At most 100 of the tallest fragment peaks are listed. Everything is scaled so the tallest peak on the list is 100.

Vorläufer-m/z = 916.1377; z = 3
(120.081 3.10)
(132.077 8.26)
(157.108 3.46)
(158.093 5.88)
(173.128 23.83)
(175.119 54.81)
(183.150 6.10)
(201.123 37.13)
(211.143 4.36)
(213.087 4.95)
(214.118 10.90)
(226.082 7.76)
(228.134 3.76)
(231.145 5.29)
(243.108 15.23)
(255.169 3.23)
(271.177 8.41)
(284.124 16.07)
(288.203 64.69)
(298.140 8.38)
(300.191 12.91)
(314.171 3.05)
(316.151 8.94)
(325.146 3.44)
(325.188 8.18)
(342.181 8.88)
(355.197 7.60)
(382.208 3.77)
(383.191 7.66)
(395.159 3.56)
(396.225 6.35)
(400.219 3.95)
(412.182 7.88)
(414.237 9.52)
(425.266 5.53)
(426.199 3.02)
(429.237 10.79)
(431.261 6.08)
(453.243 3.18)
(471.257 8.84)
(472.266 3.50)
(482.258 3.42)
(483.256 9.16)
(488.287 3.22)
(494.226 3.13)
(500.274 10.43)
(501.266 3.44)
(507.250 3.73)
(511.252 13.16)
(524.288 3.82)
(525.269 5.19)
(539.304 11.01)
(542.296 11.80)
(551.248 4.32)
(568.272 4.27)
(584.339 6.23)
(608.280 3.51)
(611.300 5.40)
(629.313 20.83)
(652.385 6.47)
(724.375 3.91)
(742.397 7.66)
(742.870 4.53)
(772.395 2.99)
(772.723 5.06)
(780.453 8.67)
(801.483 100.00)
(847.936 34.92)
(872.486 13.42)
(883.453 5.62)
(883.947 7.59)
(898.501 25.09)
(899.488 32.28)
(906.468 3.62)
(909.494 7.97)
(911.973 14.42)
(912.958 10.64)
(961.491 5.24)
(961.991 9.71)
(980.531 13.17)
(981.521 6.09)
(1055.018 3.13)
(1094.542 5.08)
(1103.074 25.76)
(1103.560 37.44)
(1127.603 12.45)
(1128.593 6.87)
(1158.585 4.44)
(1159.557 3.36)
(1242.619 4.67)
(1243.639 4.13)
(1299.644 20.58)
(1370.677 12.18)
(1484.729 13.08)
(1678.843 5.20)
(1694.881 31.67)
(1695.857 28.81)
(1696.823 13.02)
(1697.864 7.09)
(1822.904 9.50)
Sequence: SLVNQPDAVGAPINAGDFAEQINHIR - very high, 99%
Monoisotopic mass: 2745.3834 Da
Intensity explained: 57%
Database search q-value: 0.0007
Species: Escherichia coli
Annotated peaks: 120.081 = immonium F; 157.108 = y_1-H2O; 158.093 = y_1-NH3; 173.128 = a_2; 175.119 = y_1; 183.150 = internal-PI-CO; 201.123 = b_2; 211.143 = internal-PI; 213.087 = internal-PD; 214.118 = internal-VN; 228.134 = internal-IN; 243.108 = internal-NQ; 271.177 = y_2-NH3; 284.124 = internal-PDA; 288.203 = y_2; 300.191 = b_3; 325.188 = internal-PIN; 342.181 = internal-VNQ; 382.208 = y_6-NH3++; 383.191 = internal-PDAV; 396.225 = b_4-H2O; 412.182 = internal-QPDA; 414.237 = b_4; 425.266 = y_3; 453.243 = internal-PINAG; 482.258 = y_8-NH3++; 511.252 = internal-PDAVGA; 524.288 = b_5-H2O; 525.269 = b_5-NH3; 539.304 = y_4; 542.296 = b_5; 568.272 = internal-PINAGD; 652.385 = y_5; 742.870 = y_13++; 780.453 = y_6; 847.936 = y_15++; 883.453 = y_16++; 883.947 = y_16++ iso1; 906.468 = b_9-H2O; 909.494 = y_7; 911.973 = y_17++; 961.491 = y_18++; 961.991 = y_18++ iso1; 980.531 = y_8; 1094.542 = y_21-NH3++; 1103.074 = y_21++; 1127.603 = y_9; 1158.585 = y_22-NH3++; 1242.619 = y_10; 1299.644 = y_11; 1370.677 = y_12; 1484.729 = y_13; 1694.881 = y_15; 1822.904 = y_17

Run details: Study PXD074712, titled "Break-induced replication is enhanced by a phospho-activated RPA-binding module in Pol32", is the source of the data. The study's record names Escherichia coli and Saccharomyces cerevisiae. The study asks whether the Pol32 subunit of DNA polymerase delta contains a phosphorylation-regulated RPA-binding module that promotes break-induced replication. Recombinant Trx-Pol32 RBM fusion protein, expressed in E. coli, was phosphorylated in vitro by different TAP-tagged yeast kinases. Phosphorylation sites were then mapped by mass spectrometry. Conditions of this sample: material: recombinant Trx-Pol32 RBM (aa 248-264) fusion protein expressed in E. coli; treatment: in vitro kinase reaction with TAP-tagged Cdc5. The enzyme used for digestion was trypsin. Run on Orbitrap Exploris 480, fragmented with HCD.